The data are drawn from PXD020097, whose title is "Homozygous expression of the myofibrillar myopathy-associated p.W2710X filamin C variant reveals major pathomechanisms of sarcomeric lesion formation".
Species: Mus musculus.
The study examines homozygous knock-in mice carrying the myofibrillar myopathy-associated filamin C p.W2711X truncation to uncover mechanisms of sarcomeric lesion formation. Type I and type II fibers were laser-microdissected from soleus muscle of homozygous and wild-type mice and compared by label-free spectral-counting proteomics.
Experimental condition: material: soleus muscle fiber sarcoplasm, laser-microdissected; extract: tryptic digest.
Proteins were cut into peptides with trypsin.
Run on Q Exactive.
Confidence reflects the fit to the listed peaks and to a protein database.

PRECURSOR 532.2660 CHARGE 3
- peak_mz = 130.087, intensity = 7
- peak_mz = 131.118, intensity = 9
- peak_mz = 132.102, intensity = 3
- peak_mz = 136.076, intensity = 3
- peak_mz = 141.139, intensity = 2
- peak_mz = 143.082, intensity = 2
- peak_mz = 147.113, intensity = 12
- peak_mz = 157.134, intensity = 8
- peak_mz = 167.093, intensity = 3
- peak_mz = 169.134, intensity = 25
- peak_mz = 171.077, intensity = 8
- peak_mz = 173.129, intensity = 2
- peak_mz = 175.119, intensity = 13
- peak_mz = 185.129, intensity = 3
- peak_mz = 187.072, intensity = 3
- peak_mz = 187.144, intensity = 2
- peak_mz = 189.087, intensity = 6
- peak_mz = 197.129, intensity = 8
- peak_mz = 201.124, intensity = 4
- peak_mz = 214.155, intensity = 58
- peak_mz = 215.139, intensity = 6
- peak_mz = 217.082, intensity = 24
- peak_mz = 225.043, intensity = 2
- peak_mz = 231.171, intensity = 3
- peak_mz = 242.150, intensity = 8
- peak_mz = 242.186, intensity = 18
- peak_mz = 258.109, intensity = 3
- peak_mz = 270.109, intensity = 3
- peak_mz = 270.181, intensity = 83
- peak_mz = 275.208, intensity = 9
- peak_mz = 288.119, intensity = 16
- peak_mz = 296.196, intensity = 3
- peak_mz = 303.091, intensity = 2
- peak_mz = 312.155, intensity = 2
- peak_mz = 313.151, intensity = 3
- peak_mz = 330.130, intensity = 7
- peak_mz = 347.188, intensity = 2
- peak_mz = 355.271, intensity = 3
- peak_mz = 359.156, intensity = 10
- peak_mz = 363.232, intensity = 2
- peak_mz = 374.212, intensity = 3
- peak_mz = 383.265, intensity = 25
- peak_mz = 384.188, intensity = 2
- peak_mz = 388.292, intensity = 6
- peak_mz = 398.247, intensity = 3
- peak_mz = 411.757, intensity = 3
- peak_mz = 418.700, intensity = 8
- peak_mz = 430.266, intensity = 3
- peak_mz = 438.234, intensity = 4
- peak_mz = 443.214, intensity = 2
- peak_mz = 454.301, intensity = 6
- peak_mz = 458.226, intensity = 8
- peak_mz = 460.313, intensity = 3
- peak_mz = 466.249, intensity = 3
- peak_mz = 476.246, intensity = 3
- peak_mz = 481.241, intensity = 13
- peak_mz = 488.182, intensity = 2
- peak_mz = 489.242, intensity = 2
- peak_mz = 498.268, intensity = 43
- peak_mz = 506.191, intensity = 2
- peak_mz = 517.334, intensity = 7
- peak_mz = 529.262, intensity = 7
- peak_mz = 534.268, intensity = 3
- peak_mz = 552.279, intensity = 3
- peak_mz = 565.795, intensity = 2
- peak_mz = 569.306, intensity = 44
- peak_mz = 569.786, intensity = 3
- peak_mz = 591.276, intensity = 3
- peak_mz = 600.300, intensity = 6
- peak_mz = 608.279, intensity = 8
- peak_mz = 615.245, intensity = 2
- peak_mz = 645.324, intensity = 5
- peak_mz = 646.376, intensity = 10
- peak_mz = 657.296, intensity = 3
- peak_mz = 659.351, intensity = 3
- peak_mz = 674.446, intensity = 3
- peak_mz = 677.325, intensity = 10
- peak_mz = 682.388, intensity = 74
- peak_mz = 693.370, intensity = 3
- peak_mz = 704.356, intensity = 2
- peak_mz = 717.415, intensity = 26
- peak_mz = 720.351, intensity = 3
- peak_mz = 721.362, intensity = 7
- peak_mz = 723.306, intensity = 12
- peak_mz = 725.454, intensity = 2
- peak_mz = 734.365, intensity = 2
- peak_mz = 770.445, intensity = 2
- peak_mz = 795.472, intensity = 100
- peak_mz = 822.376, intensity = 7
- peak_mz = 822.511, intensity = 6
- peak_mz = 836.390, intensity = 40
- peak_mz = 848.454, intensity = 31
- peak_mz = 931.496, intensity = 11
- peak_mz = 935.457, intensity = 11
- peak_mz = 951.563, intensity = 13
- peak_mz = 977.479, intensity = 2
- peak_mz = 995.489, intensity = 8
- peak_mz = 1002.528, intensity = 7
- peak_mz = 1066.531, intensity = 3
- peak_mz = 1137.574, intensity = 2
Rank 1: (cam)-AITDAAM(ox)MAEELKK (prob. 70%)
Measured neutral mass: 1593.776 Da
Peak annotations: 130.09 = y1-NH3, 147.11 = y1, 214.16 = a2, 242.15 = b2, 258.11 = internal DAA, 270.11 = internal TDA-H2O, 275.21 = y2, 288.12 = internal TDA, 330.13 = internal AEE, 359.16 = internal TDAA, 388.29 = y3, 443.21 = internal AEEL, 458.23 = b4, 489.24 = y8-H2O^2, 517.33 = y4, 529.26 = b5, 600.30 = b6, 645.32 = y12-CH4SO^2, 646.38 = y5, 677.33 = y12^2, 717.42 = y6, 848.45 = y7, 931.50 = y8-CH4SO, 977.48 = y8-H2O, 995.49 = y8, 1002.53 = y9-CH4SO, 1066.53 = y9, 1137.57 = y10